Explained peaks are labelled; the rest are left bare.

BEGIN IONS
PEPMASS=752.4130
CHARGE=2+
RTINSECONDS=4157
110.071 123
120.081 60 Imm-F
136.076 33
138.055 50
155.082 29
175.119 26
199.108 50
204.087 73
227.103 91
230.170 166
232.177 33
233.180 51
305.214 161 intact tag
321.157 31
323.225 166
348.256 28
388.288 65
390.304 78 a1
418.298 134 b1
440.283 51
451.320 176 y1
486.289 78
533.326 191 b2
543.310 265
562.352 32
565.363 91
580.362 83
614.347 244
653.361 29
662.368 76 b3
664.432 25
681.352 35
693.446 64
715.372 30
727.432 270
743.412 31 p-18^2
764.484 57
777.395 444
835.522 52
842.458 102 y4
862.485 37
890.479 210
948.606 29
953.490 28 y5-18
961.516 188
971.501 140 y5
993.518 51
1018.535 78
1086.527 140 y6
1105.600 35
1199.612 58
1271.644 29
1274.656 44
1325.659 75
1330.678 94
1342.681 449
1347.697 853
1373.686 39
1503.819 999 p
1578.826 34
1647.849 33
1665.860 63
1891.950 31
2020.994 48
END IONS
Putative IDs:
1) (tmtpro)-IDEEFDK(tmtpro) - 85%
Mods: a TMTpro tag on the N-terminus and a TMTpro tag on K7
Error: +0.1 ppm
Explained intensity: 30%
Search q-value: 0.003
Observed mass: 1502.811 Da

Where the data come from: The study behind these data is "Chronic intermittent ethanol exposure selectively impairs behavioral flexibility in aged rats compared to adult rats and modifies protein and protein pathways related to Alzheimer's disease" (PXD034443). The sample is from Rattus norvegicus. The proteins had been digested by trypsin. The measurements were made on Q Exactive HF.